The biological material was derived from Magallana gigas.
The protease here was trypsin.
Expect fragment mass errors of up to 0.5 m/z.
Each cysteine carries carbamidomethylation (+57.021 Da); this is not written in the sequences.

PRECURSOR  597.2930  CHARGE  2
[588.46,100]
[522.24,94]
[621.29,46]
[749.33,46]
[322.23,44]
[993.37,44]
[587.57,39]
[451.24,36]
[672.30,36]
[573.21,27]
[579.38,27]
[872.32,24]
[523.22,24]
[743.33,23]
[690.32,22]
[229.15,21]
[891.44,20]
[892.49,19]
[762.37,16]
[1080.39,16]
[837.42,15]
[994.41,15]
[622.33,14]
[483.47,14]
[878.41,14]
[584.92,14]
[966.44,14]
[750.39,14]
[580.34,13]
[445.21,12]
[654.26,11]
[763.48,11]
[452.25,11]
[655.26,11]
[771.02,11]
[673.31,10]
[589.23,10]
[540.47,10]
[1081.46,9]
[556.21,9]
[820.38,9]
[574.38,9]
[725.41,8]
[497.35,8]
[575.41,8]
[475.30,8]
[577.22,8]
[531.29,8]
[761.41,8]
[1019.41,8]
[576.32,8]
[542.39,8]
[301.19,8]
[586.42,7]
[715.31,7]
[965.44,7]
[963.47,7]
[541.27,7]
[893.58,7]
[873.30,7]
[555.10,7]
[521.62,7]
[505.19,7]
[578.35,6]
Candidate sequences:
#1 LSDEQVAEFR: 99%
PTMs: none; Elemental formula: C51H80N14O19; Theoretical neutral mass: 1192.5724 Da; Share of listed intensity explained: 65%; Bond coverage: 9 of 9; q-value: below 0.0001; Taxon: Magallana gigas; Precursor neutral mass: 1192.571 Da
Fragment annotation: y2 (322.23); b4 (445.21); y3 (451.24); y3 isotope (452.25); y8^2 (497.35); y4-NH3 (505.19); y4 (522.24); y4 isotope (523.22); b5-H2O (555.10); b5-NH3 (556.21); b5 (573.21); b5 isotope (574.38); precursor-H2O^2 (588.46); y5 (621.29); y5 isotope (622.33); b6-H2O (654.26); b6 (672.30); b6 isotope (673.31); a7 (715.31); b7-H2O (725.41); b7 (743.33); y6 (749.33); y6 isotope (750.39); b8 (872.32); b8 isotope (873.30); y7 (878.41); y8 (993.37); y8 isotope (994.41); b9 (1019.41); y9 (1080.39); y9 isotope (1081.46)